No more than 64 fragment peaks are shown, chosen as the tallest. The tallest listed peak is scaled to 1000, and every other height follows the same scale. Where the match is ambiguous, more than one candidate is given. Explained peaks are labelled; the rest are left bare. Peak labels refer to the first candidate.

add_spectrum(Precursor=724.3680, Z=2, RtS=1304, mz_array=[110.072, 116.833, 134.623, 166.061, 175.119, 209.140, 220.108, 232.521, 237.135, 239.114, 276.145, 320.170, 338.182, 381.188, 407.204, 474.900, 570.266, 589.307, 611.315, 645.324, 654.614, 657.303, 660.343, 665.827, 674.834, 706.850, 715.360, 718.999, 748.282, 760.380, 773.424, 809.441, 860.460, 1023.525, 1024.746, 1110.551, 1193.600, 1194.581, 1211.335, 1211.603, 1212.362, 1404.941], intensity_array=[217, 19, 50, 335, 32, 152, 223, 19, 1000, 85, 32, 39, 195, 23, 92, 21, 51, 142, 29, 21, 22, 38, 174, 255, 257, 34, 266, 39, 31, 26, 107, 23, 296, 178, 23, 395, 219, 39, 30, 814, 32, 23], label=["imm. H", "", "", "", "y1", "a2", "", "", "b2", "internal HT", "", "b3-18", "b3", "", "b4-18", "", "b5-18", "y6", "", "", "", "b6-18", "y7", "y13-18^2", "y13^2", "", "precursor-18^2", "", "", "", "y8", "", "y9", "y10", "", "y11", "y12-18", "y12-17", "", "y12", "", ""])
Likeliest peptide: VHTSYSIAGAQTGR
Estimated confidence: near certain, 99%
Calculated mass: 1446.7215 Da | Precursor error: -0.1 ppm | Share of listed intensity explained: 83% | Bond coverage: 9 of 13 | Source protein: DNA polymerase I (polA, A1B356) | Observed mass: 1446.721 Da

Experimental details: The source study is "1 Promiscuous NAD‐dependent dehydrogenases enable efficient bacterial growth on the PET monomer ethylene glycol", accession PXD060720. In terms of species, the sample is from Paracoccus denitrificans SD1. Recorded for this sample: material: cells. Proteolysis: trypsin. MS instrument: Orbitrap Exploris 480 | fragmentation: HCD.